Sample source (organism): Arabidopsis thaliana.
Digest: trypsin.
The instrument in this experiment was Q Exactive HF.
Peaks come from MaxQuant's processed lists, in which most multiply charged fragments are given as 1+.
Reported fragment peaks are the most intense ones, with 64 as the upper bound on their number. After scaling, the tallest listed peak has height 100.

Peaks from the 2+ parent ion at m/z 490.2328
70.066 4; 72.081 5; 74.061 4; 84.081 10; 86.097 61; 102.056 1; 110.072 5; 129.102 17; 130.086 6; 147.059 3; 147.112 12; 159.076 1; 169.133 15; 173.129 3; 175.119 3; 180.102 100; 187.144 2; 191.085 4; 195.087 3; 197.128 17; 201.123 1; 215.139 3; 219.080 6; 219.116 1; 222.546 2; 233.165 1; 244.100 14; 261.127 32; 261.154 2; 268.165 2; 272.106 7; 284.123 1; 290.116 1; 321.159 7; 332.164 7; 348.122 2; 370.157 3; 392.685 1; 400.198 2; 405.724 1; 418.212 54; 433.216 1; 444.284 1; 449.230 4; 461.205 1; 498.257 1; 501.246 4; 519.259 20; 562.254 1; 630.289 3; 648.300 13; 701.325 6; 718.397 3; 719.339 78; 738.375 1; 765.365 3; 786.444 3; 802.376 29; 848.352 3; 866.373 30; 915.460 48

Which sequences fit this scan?
LM(ox)AETPC(pam)K
Posterior probability: 0.90

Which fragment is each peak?
719.34 y6, 86.10 imm L/I, 418.21 y3, 261.13 b2, 866.37 y7, 802.38 y7-CH4SO, 519.26 y4, 129.10 y1-H2O, 197.13 b2-CH4SO, 648.30 y5, 147.11 y1, 84.08 imm K-NH3, 272.11 int(PC(pam)), 332.16 b3, 321.16 y2, 701.33 y6-H2O, 219.08 int(M(ox)A), 130.09 y1-NH3, 70.07 imm P, 191.09 int(M(ox)A-CO), 74.06 imm T, 501.25 y4-H2O, 630.29 y5-H2O, 268.17 b3-CH4SO, 348.12 int(M(ox)AE), 498.26 b5-CH4SO, 562.25 b5, 461.21 b4, 102.06 imm E

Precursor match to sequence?
The error is -0.4 ppm relative to the theoretical m/z of 490.2330.

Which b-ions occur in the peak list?
b2, b3, b4 and b5.

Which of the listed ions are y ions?
y1, y2, y3, y4, y5, y6 and y7.

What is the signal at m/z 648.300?
m/z: 648.300 | Ion: y5 | Description: the last 5 residues (ETPCK), charge 1+